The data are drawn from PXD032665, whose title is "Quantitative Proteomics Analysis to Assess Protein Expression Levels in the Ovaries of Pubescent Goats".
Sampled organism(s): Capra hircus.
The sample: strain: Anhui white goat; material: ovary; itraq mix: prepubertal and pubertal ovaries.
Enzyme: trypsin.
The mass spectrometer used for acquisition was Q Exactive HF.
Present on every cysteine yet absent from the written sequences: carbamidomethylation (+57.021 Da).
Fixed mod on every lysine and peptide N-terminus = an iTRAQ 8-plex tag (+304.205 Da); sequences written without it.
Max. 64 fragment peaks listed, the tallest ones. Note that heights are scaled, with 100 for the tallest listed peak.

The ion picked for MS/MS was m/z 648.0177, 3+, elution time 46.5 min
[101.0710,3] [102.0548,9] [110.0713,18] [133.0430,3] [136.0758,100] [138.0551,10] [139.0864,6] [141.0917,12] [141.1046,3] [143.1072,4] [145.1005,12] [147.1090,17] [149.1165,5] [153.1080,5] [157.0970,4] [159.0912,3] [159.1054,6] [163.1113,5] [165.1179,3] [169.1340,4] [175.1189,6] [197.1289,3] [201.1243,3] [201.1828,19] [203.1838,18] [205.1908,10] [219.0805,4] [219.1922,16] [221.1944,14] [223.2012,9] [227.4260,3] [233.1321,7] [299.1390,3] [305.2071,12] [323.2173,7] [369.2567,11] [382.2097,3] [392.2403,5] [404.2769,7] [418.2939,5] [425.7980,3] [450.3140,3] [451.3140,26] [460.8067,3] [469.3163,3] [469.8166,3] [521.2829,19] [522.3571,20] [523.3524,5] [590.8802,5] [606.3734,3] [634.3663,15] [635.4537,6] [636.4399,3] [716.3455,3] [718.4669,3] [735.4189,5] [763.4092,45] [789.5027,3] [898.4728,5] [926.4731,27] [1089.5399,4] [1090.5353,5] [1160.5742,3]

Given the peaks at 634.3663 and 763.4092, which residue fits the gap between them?
For a gap of 129.0429, the match is glutamate (E), with residue mass 129.0426.

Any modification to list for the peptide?
Yes. Reportable: oxidation on M8.

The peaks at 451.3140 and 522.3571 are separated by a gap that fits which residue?
The gap equals 71.0431 and corresponds to alanine (A), which has a residue mass of 71.0371.

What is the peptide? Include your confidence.
SEIEYYAM(ox)LAK
Certainty: secure

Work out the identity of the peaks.
451.3140: y1 +K
522.3571: y2 +A
392.2403: b1 +S
521.2829: b2 +E
634.3663: b3 +I
763.4092: b4 +E
926.4731: b5 +Y
1089.5399: b6 +Y
1160.5742: b7 +A
718.4669: y4-CH4SO
606.3734: a3
735.4189: a4
898.4728: a5
219.0805: int. AM(ox)
102.0548: E immonium
136.0758: Y immonium
1090.5353: b6 13C

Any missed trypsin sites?
No missed sites.

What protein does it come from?
Large ribosomal subunit protein eL30 (A0A8C2QXK9), residues 58 to 68 (other genes whose proteins hold it: 6).

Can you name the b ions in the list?
b1, b2, b3, b4, b5, b6 and b7.

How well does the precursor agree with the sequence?
m/z calculated: 648.0199. Resulting error: -3.4 ppm.